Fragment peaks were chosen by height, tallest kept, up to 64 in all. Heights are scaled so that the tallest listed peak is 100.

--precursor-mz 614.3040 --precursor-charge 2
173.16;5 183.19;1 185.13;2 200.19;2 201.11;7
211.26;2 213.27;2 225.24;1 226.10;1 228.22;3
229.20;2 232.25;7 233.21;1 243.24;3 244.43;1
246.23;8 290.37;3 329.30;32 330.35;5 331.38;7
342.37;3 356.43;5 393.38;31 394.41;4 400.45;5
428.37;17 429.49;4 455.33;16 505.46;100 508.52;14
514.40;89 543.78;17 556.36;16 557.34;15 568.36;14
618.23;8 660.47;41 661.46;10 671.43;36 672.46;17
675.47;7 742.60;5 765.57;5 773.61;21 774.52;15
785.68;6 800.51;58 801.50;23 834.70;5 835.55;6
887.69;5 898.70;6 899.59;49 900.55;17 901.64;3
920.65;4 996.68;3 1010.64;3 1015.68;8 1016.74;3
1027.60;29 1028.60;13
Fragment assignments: none made
Plausible peptides: unknown

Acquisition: Protein cleavage by trypsin. Spectra were acquired on LTQ Orbitrap Velos. Fragment masses are of low resolution, good to about 0.5 m/z.